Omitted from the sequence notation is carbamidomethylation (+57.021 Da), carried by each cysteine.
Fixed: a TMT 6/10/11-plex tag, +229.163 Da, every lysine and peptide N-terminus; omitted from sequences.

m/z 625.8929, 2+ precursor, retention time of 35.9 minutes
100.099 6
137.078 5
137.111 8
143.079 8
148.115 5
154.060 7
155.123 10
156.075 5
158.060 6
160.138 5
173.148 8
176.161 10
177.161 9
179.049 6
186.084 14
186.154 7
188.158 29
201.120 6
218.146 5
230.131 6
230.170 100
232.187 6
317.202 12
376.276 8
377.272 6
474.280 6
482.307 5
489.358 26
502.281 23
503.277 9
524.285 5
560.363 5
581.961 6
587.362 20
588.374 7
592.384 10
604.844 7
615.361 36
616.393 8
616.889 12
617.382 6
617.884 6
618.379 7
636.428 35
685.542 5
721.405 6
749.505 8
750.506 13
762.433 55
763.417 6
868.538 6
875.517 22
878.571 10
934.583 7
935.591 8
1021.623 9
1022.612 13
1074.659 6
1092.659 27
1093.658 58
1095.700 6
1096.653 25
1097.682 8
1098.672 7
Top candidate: SGQLFLK
Assignment confidence: 0.98
Modified residues: only the fixed ones
Formula: C53[13C]8H101N11[15N]2O14
Mass error: -7.0 ppm
Share of listed intensity explained: 43%
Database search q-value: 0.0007
Measured neutral mass: 1249.771 Da
Peak identities:
- tag ion, 230.170
- b1, 317.202
- y1, 376.276
- a3, 474.280
- y2, 489.358
- b3, 502.281
- b4, 615.361
- p-H2O(2+), 616.889
- p-NH3(2+), 617.382
- p-NH3(2+) isotope, 617.884
- y3, 636.428
- y4, 749.505
- b5, 762.433
- b6, 875.517
- y6, 934.583

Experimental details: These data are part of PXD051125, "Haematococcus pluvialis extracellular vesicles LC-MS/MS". Experimental condition: organism: Haematococcus pluvialis; material: extracellular vesicles from culture medium; treatment: high light (350 µmol/m2/s) and sodium acetate (45 mM) stress; extract: exosome protein extraction kit, tryptic peptides; method: TMT labelling, HPLC fractionation, LC-MS/MS. Protease: trypsin.